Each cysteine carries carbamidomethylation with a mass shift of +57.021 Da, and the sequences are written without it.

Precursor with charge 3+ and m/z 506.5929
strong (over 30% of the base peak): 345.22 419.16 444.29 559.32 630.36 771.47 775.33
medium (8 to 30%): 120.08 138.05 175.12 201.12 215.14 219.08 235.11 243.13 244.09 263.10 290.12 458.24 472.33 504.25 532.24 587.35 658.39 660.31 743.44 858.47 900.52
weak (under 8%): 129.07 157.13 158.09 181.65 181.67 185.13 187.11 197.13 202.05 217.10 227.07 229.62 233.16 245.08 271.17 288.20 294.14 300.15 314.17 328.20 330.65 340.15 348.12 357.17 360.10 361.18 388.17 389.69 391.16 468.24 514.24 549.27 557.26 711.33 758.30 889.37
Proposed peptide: AM[Oxidation]AELQDLADVGLR - 99%
PTMs: oxidation on M2
Theoretical neutral mass: 1516.7555 Da
Intensity explained: 61%
Cleavages seen: 12 of 13
Protein: HTH-type transcriptional regulator MmpR5 (mmpR5, I6Y8F7)
Precursor neutral mass: 1516.757 Da
Fragment annotation: y(1) +R (175.12), y(2) +L (288.20), y(3) +G (345.22), y(4) +V (444.29), y(5) +D (559.32), y(6) +A (630.36), y(7) +L (743.44), y(8) +D (858.47), b(2) +AM[Oxidation] (219.08), b(3) +A (290.12), b(4) +E (419.16), b(5) +L (532.24), b(6) +Q (660.31), b(7) +D (775.33), y(1)-NH3 (158.09), y(2)-NH3 (271.17), y(3)-NH3 (328.20), b(5)-CH4SO (468.24), b(5)-H2O (514.24), b(7)-CH4SO (711.33), b(7)-NH3 (758.30), a(4) (391.16), a(5) (504.25), internal LA-CO (157.13), internal LA (185.13), internal QD (244.09), internal DLA (300.15), internal AEL (314.17), internal M[Oxidation]AE (348.12), internal LQD (357.17)
Probable co-eluting peptide: IELADIALR [z=2] - b(2) (243.13), y(4) (472.33), y(5) (587.35), y(6) (658.39), y(7) (771.47), y(8) (900.52)

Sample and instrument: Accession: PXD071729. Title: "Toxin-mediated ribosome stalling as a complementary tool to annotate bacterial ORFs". The sample material stems from Mycobacterium tuberculosis H37Rv. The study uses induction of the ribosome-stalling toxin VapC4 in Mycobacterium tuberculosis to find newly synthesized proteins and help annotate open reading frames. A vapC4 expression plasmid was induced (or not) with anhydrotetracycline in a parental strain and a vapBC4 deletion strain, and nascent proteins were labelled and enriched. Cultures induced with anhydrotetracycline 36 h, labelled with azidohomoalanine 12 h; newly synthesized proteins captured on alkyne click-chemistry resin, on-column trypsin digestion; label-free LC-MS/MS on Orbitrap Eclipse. The proteins were cleaved with trypsin. Instrument = Orbitrap Eclipse.